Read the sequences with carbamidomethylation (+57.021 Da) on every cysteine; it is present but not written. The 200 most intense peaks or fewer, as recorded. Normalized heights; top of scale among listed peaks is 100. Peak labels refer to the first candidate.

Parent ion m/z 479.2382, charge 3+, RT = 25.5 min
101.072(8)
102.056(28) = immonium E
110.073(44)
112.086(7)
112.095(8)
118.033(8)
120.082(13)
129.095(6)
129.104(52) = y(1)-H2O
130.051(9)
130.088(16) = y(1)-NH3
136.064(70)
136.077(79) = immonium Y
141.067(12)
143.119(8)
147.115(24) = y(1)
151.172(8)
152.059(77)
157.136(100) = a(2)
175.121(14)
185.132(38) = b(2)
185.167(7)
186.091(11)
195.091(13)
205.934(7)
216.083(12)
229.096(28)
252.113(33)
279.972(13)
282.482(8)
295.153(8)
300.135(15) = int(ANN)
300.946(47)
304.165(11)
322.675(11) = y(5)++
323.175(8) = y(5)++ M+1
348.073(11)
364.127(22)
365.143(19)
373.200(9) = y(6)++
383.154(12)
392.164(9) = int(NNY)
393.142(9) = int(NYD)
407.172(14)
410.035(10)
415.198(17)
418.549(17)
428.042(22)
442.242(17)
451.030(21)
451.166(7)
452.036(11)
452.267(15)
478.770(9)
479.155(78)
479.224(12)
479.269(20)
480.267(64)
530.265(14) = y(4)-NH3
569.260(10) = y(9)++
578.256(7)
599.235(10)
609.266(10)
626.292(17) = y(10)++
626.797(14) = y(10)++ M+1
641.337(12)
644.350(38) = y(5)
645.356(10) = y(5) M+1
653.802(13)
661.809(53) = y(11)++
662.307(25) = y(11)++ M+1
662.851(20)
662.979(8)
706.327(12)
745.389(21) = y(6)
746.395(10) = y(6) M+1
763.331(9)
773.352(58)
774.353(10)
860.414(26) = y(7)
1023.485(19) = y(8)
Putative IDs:
- IANNYDTPDREK, probability 0.99
Formula: C60H94N18O23
Monoisotopic mass: 1434.6739 Da
Precursor mass error: +13.1 ppm
Share of listed intensity explained: 38%
Bond coverage: 8 of 11
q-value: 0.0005
Residues whose order the peaks leave open: P8-E11

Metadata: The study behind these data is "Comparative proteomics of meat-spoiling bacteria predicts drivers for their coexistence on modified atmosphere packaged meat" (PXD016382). Sample details: material: bacterial cells; medium: meat simulation medium; time: exponential growth phase. enzyme=trypsin. Tandem mass spectra were obtained on Q Exactive HF-X by means of HCD fragmentation.